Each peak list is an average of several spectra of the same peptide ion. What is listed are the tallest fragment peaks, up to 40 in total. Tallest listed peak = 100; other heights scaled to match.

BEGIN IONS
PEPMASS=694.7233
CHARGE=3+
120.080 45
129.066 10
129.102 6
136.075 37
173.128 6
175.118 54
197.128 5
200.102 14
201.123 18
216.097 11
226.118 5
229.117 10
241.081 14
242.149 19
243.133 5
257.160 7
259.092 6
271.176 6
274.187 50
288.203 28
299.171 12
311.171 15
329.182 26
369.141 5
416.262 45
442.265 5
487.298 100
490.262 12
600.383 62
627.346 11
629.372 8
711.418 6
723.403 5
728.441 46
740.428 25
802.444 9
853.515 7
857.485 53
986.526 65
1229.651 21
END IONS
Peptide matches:
- LSQIQGLIGSVEEQLAQLR: 0.99
Monoisotopic mass: 2081.1481 Da | Backbone bonds with an ion: 14 of 18
What each peak is: 487.298 -> y4 | 986.526 -> y8 | 600.383 -> y5 | 175.118 -> y1 | 857.485 -> y7 | 728.441 -> y6 | 416.262 -> y3 | 288.203 -> y2 | 329.182 -> b3 | 740.428 -> b7 | 1229.651 -> y11 | 242.149 -> internal QI | 201.123 -> b2 | 311.171 -> b3-18 | 241.081 -> internal EE-18 | 200.102 -> internal AQ | 299.171 -> internal IQG | 216.097 -> internal SQ | 627.346 -> b6 | 229.117 -> internal VE | 853.515 -> b8 | 173.128 -> a2 | 271.176 -> y2-17 | 259.092 -> internal EE | 711.418 -> y6-17 | 442.265 -> b4 | 723.403 -> b7-17

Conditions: Sample from Homo sapiens. The experiment used HCD for fragmentation.